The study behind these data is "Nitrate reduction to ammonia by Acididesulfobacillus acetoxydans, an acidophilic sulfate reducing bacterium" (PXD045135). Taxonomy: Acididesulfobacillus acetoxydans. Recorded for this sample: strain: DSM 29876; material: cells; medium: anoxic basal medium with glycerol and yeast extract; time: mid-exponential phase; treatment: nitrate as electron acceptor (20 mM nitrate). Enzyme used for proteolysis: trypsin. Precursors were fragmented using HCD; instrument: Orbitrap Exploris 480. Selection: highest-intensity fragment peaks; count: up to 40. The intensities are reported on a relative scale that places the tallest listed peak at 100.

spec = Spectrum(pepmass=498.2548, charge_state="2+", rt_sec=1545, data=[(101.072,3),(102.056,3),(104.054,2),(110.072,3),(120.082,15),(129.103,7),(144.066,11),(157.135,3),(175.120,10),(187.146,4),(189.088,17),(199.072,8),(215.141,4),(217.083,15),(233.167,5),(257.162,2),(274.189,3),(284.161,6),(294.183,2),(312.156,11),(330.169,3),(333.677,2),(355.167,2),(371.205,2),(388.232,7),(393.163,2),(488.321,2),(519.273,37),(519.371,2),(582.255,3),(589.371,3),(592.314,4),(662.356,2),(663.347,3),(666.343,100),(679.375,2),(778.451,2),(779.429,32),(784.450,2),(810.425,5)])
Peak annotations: y5+ 666.343; y4+ 519.273; y6+ 779.429; a2+ 189.088; b2+ 217.083; immonium F 120.082; b3-H2O+ 312.156; y1+ 175.120; b2-H2O+ 199.072; y3+ 388.232; internal TI-CO 187.146; internal TI 215.141; y2+ 274.189; b3+ 330.169; y3-NH3+ 371.205; internal FMN 393.163; y5++ 333.677; immonium M 104.054; y2-NH3+ 257.162
Best hit: DTIFMNVR
Probability: 99%
PTMs: none | Precursor error: +4.5 ppm | Explained intensity: 79% | Protein: Stage IV sporulation protein A (DEACI_2607, A0A8S0Y3G1) | Location: 87-94 | Taxon: Acididesulfobacillus acetoxydans | Residues whose order the peaks leave open: D1-T2